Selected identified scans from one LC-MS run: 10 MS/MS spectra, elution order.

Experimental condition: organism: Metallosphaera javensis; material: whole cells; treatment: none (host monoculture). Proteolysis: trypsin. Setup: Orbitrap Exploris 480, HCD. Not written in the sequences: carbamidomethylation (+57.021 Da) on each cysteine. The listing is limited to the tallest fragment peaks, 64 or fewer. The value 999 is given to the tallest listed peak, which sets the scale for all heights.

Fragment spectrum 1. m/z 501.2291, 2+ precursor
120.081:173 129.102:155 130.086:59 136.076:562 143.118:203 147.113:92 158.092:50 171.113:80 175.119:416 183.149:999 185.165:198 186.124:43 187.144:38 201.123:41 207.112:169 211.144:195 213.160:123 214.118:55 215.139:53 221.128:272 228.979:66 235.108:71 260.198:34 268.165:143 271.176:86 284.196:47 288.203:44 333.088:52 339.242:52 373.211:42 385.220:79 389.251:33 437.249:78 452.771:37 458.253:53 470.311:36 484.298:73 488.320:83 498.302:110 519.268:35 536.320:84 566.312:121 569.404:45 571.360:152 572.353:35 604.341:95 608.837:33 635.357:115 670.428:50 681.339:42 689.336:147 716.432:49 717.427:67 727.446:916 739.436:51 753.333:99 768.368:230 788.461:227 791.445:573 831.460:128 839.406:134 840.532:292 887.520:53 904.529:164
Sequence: TFSM(+15.99)TGWR
Conf.: strong
Lower-ranked matches: none close
Interpreted peaks:
175.119 y1
519.268 y4
753.333 y6
158.092 y1-NH3
689.336 y6-CH4SO
221.128 a2
120.081 imm(F)
Probably co-isolated: LVALTLAGSR/2 at m/z 500.81, with b2 213.160, b3 284.196, y6 604.341, y7 717.427, y8 788.461

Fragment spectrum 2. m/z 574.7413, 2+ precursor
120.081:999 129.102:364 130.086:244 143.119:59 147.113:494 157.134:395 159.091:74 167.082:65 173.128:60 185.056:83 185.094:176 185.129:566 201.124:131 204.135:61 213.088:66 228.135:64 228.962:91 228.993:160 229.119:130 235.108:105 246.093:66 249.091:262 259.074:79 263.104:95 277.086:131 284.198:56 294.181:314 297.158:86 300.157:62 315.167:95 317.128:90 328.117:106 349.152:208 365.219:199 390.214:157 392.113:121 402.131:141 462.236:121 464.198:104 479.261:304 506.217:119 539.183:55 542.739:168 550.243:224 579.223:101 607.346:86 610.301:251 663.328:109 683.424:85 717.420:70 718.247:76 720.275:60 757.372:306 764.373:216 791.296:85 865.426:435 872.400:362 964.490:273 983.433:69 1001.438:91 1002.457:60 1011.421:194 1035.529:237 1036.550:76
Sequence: M(+15.99)EDFMNAFK
Conf.: very strong
Lower-ranked matches: none close
Interpreted peaks:
147.113 y1
294.181 y2
365.219 y3
479.261 y4
610.301 y5
757.372 y6
872.400 y7
1001.438 y8
277.086 b2
392.113 b3
539.183 b4
129.102 y1-H2O
130.086 y1-NH3
462.236 y4-NH3
983.433 y8-H2O
213.088 b2-CH4SO
259.074 b2-H2O
328.117 b3-CH4SO
249.091 a2
542.739 p-CH4SO 2+
235.108 DF-CO internal
246.093 MN internal
263.104 DF internal
317.128 MNA internal
464.198 FMNA internal
120.081 imm(F)

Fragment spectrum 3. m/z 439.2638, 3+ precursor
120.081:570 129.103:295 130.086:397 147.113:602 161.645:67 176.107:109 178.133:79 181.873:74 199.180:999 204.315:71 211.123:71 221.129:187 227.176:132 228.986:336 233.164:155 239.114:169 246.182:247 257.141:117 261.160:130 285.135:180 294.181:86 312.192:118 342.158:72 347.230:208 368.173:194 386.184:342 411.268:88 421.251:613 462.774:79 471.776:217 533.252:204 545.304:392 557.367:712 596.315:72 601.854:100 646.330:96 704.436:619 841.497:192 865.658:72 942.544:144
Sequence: IIFTHFPITVK
Conf.: very strong
Lower-ranked matches: none close
Interpreted peaks:
147.113 y1
246.182 y2
347.230 y3
557.367 y5
704.436 y6
841.497 y7
421.251 y7 2+
942.544 y8
471.776 y8 2+
545.304 y9 2+
601.854 y10 2+
227.176 b2
129.103 y1-H2O
130.086 y1-NH3
462.774 y8-H2O 2+
199.180 a2
233.164 IF-CO internal
239.114 TH internal
257.141 HF-CO internal
261.160 IF internal
285.135 HF internal
294.181 PIT-H2O internal
312.192 PIT internal
368.173 FTH-H2O internal
386.184 FTH internal
533.252 FTHF internal
120.081 imm(F)

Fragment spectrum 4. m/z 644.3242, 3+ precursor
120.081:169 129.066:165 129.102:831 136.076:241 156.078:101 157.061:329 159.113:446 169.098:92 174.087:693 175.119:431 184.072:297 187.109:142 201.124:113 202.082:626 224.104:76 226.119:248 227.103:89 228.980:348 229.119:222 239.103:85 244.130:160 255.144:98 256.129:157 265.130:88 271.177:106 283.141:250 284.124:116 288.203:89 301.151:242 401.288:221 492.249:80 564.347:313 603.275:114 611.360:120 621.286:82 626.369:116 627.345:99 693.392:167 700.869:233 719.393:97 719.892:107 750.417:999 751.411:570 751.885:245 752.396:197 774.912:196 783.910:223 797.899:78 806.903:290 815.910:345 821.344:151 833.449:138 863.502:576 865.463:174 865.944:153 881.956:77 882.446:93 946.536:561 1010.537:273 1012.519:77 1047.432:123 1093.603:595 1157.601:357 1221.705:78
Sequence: NSVETDKFM(+15.99)LGEYIIR
Conf.: very strong
Lower-ranked matches: none close
Interpreted peaks:
175.119 y1
288.203 y2
401.288 y3
564.347 y4
693.392 y5
750.417 y6
863.502 y7
1010.537 y8
1157.601 y9
700.869 y11 2+
815.910 y13 2+
202.082 b2
301.151 b3
271.177 y2-NH3
946.536 y8-CH4SO
1093.603 y9-CH4SO
1221.705 y10-CH4SO
783.910 y13-CH4SO 2+
806.903 y13-H2O 2+
184.072 b2-H2O
283.141 b3-H2O
284.124 b3-NH3
174.087 a2
159.113 SV-CO internal
169.098 SV-H2O internal
187.109 SV internal
201.124 VE-CO internal
229.119 VE internal
244.130 DK internal
492.249 TDKF internal
120.081 imm(F)
136.076 imm(Y)

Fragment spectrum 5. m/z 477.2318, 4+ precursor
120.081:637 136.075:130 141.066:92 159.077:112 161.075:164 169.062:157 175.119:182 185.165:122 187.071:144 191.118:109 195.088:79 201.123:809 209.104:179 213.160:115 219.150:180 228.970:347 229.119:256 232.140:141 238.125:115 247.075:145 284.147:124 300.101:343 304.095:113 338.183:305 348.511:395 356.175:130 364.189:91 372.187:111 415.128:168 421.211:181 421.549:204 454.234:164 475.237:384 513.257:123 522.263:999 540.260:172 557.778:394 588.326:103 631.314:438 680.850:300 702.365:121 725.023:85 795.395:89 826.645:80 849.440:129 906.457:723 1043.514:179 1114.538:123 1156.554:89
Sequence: EGMDLVFAHGFNIHYR
Conf.: very strong
Lower-ranked matches: none close
Interpreted peaks:
175.119 y1
338.183 y2
475.237 y3
238.125 y3 2+
588.326 y4
702.365 y5
849.440 y6
906.457 y7
1043.514 y8
522.263 y8 2+
348.511 y8 3+
1114.538 y9
557.778 y9 2+
372.187 y9 3+
631.314 y10 2+
421.211 y10 3+
680.850 y11 2+
454.234 y11 3+
187.071 b2
169.062 b2-H2O
300.101 b3-H2O
415.128 b4-H2O
159.077 a2
185.165 LV-CO internal
195.088 HG internal
201.123 DL-CO internal
209.104 AH internal
213.160 LV internal
229.119 DL internal
247.075 MD internal
304.095 GMD internal
120.081 imm(F)
136.075 imm(Y)
421.549 y10 3+ M+1

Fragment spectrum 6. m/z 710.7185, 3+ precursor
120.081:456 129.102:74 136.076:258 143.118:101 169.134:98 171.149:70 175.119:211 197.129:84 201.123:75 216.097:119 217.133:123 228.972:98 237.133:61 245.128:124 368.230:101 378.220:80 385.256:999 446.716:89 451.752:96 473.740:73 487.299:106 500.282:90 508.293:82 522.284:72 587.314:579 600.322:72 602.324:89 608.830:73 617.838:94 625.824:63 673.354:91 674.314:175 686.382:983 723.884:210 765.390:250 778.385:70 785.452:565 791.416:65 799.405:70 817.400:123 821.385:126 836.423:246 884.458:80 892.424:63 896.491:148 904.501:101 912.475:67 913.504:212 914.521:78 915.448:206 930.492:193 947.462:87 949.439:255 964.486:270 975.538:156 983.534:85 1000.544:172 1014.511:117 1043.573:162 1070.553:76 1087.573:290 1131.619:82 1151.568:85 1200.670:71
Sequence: FPVDKETILSSQVVSDPLR
Conf.: very strong
Lower-ranked matches: none close
Interpreted peaks:
175.119 y1
385.256 y3
500.282 y4
686.382 y6
785.452 y7
913.504 y8
1000.544 y9
1087.573 y10
1200.670 y11
245.128 b2
587.314 b5
817.400 b7
930.492 b8
1043.573 b9
673.354 b12 2+
368.230 y3-NH3
896.491 y8-NH3
1070.553 y10-NH3
799.405 b7-H2O
912.475 b8-H2O
600.322 b11-H2O 2+
217.133 a2
169.134 PV-CO internal
197.129 PV internal
201.123 LS internal
216.097 SQ internal
120.081 imm(F)

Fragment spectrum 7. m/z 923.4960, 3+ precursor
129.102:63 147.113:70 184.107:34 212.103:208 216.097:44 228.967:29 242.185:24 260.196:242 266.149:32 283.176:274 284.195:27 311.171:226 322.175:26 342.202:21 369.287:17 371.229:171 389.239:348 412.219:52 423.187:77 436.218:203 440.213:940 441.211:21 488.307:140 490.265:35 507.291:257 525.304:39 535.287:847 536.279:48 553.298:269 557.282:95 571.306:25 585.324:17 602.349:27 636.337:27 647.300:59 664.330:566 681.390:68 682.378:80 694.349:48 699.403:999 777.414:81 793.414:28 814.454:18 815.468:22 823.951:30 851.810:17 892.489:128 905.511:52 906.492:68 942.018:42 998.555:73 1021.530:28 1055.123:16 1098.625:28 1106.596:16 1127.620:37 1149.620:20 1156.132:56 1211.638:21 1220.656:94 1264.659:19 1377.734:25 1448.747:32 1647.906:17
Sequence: GGTIEDSILVHGLVLDKEVVHPGMPR
Conf.: very strong
Lower-ranked matches: none close
Interpreted peaks:
557.282 y5
694.349 y6
793.414 y7
892.489 y8
1021.530 y9
1149.620 y10
1264.659 y11
1377.734 y12
823.951 y15 2+
942.018 y17 2+
998.555 y18 2+
1055.123 y19 2+
1098.625 y20 2+
1156.132 y21 2+
1220.656 y22 2+
216.097 b3
1106.596 b21 2+
1211.638 y22-H2O 2+
311.171 b4-H2O
440.213 b5-H2O

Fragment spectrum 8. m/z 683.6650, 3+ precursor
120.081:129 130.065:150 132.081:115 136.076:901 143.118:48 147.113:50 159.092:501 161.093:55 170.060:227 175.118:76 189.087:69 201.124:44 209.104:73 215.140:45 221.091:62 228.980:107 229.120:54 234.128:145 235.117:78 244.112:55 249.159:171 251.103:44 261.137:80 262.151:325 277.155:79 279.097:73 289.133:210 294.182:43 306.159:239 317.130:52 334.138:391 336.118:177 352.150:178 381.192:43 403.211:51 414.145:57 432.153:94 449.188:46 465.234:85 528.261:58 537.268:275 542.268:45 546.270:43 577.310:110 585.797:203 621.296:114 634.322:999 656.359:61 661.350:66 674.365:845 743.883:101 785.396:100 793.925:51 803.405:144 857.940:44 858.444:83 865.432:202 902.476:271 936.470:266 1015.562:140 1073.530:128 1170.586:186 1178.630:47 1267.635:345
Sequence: WFDYGIPPHAGFGMGLQR
Conf.: very strong
Lower-ranked matches: none close
Interpreted peaks:
175.118 y1
661.350 y6
865.432 y8
936.470 y9
1073.530 y10
537.268 y10 2+
1170.586 y11
585.797 y11 2+
1267.635 y12
634.322 y12 2+
449.188 b3
621.296 b11 2+
306.159 a2
209.104 HA internal
221.091 YG internal
235.117 PH internal
251.103 DY-CO internal
279.097 DY internal
336.118 DYG internal
403.211 PPHA internal
120.081 imm(F)
136.076 imm(Y)
159.092 imm(W)
Probably co-isolated: STYIVEPPWFK/2 at m/z 683.86, with y1 147.113, b2 189.087, y2 294.182, b3 352.150, b4 465.234, y4 577.310, y5 674.365, y6 803.405, y7 902.476, y8 1015.562, y9 1178.630

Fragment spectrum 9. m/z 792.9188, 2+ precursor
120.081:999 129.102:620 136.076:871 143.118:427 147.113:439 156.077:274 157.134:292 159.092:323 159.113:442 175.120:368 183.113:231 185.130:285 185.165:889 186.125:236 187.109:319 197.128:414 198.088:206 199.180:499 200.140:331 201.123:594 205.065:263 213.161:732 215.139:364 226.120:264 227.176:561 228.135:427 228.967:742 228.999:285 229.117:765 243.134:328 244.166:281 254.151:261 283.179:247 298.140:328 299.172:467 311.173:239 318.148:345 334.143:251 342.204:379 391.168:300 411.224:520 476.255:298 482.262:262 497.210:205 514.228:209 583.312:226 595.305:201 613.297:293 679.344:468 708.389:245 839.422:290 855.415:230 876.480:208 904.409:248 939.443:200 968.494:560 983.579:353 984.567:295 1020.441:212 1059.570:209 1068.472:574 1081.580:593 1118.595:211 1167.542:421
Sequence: SVM(+15.99)GLLLELVQETH
Conf.: strong
Lower-ranked matches: none close
Interpreted peaks:
156.077 y1
514.228 y4
613.297 y5
855.415 y7
968.494 y8
1081.580 y9
187.109 b2
334.143 b3
391.168 b4
159.113 a2

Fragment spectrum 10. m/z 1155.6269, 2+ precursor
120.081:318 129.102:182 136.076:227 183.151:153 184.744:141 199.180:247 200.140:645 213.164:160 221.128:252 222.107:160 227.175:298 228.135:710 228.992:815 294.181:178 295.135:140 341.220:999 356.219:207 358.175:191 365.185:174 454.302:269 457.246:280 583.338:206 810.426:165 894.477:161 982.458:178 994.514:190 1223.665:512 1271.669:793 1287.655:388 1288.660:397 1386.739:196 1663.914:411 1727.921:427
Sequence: NILLEPMIVPGGGAIEVELAM(+15.99)K
Conf.: strong
Lower-ranked matches: none close
Interpreted peaks:
365.185 y3
1287.655 y13
1386.739 y14
1727.921 y17
228.135 b2
341.220 b3
454.302 b4
583.338 b5
129.102 y1-H2O
1223.665 y13-CH4SO
1663.914 y17-CH4SO
200.140 a2
356.219 LLE internal
1288.660 y13 M+1